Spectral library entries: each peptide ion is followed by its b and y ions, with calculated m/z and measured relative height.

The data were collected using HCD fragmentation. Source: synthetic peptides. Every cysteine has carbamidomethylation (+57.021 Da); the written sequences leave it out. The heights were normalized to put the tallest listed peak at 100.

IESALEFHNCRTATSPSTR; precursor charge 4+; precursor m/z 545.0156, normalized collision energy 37
832.384 14 "y14 2+"
820.416 18 "y8"
767.863 21 "y13 2+"
719.368 19 "y7"
694.328 20 "y12 2+"
648.331 18 "y6"
625.799 18 "y11 2+"
568.777 10 "y10 2+"
547.283 15 "y5"
460.251 28 "y4"
363.199 4 "y3"
276.167 6 "y2"
243.134 25 "b2"
175.119 100 "y1"

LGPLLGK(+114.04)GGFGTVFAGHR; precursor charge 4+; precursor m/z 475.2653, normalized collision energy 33
1105.554 8 "y11"
1048.532 2 "y10"
991.511 3 "y9"
844.442 16 "y8"
815.944 3 "y15 2+"
793.493 1 "b7"
787.421 8 "y7"
759.402 7 "y14 2+"
702.860 13 "y13 2+"
686.373 21 "y6"
674.349 8 "y12 2+"
587.305 100 "y5"
553.281 7 "y11 2+"
551.355 1 "b6"
524.770 2 "y10 2+"
506.604 1 "y14 3+"
496.259 4 "y9 2+"
494.334 5 "b5"
440.236 65 "y4"
422.725 7 "y8 2+"
394.214 2 "y7 2+"
381.250 11 "b4"
369.199 41 "y3"
343.690 4 "y6 2+"
312.178 5 "y2"
294.156 17 "y5 2+"
268.166 22 "b3"
220.622 6 "y4 2+"
185.103 4 "y3 2+"
175.119 12 "y1"
171.113 9 "b2"
156.593 1 "y2 2+"

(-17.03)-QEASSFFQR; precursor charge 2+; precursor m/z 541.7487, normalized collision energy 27
842.416 14 "y7"
771.378 50 "y6"
684.346 100 "y5"
633.251 5 "b6"
597.314 78 "y4"
450.246 92 "y3"
421.711 8 "y7 2+"
399.151 32 "b4"
386.193 13 "y6 2+"
312.119 59 "b3"
303.178 35 "y2"
299.161 4 "y4 2+"
241.082 22 "b2"
175.119 38 "y1"

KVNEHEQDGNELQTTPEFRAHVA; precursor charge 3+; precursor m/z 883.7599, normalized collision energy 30
1393.634 5 "b12"
1369.722 2 "y12"
1280.550 7 "b11"
1256.638 15 "y11"
1231.078 2 "b21 2+"
1211.555 2 "y21 2+"
1162.549 2 "b20 2+"
1151.508 4 "b10"
1128.580 36 "y10"
1090.012 3 "y19 2+"
1037.465 3 "b9"
1027.532 24 "y9"
980.443 10 "b8"
926.484 100 "y8"
865.416 6 "b7"
862.398 6 "b15 2+"
835.418 3 "y15 2+"
829.432 5 "y7"
811.874 9 "b14 2+"
761.350 21 "b13 2+"
737.358 8 "b6"
700.389 13 "y6"
697.321 28 "b12 2+"
685.365 2 "y12 2+"
640.779 61 "b11 2+"
628.823 2 "y11 2+"
608.315 8 "b5"
576.257 18 "b10 2+"
564.793 2 "y10 2+"
553.320 3 "y5"
519.236 1 "b9 2+"
514.270 4 "y9 2+"
490.725 3 "b8 2+"
471.256 3 "b4"
463.746 21 "y8 2+"
433.212 1 "b7 2+"
342.214 1 "b3"
326.182 4 "y3"
228.171 2 "b2"
189.123 3 "y2"

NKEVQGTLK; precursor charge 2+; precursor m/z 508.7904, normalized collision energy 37
774.436 100 "y7"
645.393 77 "y6"
599.315 4 "b5"
546.325 24 "y5"
471.256 5 "b4"
451.769 21 "y8 2+"
418.266 33 "y4"
372.188 21 "b3"
361.245 8 "y3"
260.197 29 "y2"
243.145 21 "b2"
147.113 61 "y1"

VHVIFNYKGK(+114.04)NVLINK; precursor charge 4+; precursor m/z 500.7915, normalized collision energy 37
999.595 4 "y8"
942.573 1 "y7"
873.462 3 "b7"
776.436 4 "y12 2+"
710.398 6 "b6"
707.883 2 "b11 2+"
702.902 1 "y11 2+"
700.435 5 "y6"
650.862 2 "b10 2+"
645.880 2 "y10 2+"
596.355 10 "b5"
586.392 5 "y5"
564.348 4 "y9 2+"
501.282 1 "b8 2+"
487.324 36 "y4"
449.287 19 "b4"
374.240 35 "y3"
336.203 58 "b3"
261.156 67 "y2"
237.135 100 "b2"
147.113 20 "y1"

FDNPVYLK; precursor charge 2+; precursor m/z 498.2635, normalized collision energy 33
848.451 59 "y7"
733.424 60 "y6"
619.381 100 "y5"
522.329 13 "y4"
423.260 57 "y3"
377.146 12 "b3"
310.194 15 "y5 2+"
263.103 65 "b2"
260.197 23 "y2"
147.113 39 "y1"

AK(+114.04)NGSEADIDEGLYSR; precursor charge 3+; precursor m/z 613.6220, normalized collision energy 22
1301.560 4 "b12"
1138.537 3 "y10"
1115.496 9 "b10"
1067.500 10 "y9"
1000.469 13 "b9"
952.473 13 "y8"
887.385 75 "b8"
839.389 100 "y7"
772.358 12 "b7"
724.362 38 "y6"
707.826 5 "b13 2+"
701.321 14 "b6"
651.284 12 "b12 2+"
622.773 14 "b11 2+"
595.320 78 "y5"
572.279 5 "b5"
569.772 2 "y10 2+"
558.252 20 "b10 2+"
538.298 10 "y4"
534.254 2 "y9 2+"
500.738 12 "b9 2+"
476.740 11 "y8 2+"
444.196 34 "b8 2+"
428.225 4 "b3"
425.214 38 "y3"
420.198 6 "y7 2+"
386.683 3 "b7 2+"
362.685 2 "y6 2+"
351.164 4 "b6 2+"
314.182 9 "b2"
262.151 14 "y2"
175.119 6 "y1"